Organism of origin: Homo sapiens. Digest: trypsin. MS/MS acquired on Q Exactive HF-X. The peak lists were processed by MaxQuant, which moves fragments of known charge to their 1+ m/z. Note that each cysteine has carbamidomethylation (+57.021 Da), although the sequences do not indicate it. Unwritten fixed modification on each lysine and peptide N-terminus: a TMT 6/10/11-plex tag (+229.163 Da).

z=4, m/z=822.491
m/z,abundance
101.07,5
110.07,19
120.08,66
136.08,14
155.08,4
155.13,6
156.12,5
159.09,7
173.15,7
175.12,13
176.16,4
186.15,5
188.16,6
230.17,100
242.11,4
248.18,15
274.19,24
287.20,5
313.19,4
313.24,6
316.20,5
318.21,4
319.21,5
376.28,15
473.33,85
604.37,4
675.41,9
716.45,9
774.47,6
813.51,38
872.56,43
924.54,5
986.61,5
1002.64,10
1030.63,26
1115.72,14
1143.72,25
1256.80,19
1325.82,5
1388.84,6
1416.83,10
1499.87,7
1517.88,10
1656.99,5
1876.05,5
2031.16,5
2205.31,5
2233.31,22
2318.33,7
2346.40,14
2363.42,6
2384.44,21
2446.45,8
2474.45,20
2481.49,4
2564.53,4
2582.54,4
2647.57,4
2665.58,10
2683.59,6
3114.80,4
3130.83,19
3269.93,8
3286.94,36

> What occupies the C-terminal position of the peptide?
Residue: lysine (K).

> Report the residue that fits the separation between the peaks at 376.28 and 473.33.
They sit 97.05 apart, and that matches proline (P) (residue mass 97.05).

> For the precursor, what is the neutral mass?
Neutral mass: 3285.935 Da; formula: (m/z − 1.00728) × 4.

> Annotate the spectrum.
tag ion	230.17
y2	473.33
b4	872.56
y6	813.51
precursor	3286.94
b6	1030.63
b7	1143.72
b14	2233.31
b16	2474.45
b8	1256.80
y1	376.28
a7	1115.72
b15	2346.40
a6	1002.64
b9	1416.83
b10	1517.88
y5	716.45
a16	2446.45
b10-H2O	1499.87
a9	1388.84
y7-NH3	924.54
imm Q	101.07
y14	2031.16
a14	2205.31
y11	1656.99
b13	1876.05
int PGS	242.11
int PG	155.08

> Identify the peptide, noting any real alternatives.
GLKDGTILCTLMNKLQPGSVPK - 99%

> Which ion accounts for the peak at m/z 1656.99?
The peak at m/z 1656.99 is y11: the last 11 residues (MNKLQPGSVPK), charge 1+.

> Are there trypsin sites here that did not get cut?
The chain stayed uncut after K3 and K14, which makes 2.